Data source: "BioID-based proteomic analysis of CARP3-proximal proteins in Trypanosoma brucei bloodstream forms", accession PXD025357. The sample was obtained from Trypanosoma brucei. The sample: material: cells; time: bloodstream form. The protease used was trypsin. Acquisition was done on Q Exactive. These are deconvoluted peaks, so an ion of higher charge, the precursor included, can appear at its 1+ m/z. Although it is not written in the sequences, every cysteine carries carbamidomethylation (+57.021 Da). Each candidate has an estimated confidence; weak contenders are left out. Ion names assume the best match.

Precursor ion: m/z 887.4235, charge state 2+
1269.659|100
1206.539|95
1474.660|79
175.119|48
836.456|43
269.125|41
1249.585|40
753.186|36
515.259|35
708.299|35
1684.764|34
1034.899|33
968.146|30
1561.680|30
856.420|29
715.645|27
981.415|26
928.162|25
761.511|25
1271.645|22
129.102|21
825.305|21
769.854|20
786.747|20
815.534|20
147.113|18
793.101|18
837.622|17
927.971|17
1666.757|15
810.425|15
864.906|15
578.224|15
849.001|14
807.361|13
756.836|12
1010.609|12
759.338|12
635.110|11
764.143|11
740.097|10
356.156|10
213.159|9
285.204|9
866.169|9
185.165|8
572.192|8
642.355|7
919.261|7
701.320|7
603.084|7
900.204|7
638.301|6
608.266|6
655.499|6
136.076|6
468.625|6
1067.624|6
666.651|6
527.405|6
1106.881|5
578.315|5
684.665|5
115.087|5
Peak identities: 129.102 [y1-H2O+] | 147.113 [y1+] | 185.165 [a2+] | 213.159 [b2+] | 269.125 [internal PGN] | 356.156 [internal SPGN] | 708.299 [y6+] | 807.361 [y7+] | 981.415 [y9+] | 1206.539 [y11+] | 1474.660 [y14+] | 1561.680 [y15+]
Possible identities:
1. VLSPGNPQSSVGEQSCK	90%
PTMs: only the fixed ones
Mass error: -2.2 ppm
Share of listed intensity explained: 29%
Bonds covered: 7 of 16
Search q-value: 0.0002
Protein: Flagellar Member 4 (Tb08.6H23.220, Q57U50)
Precursor neutral mass: 1772.832 Da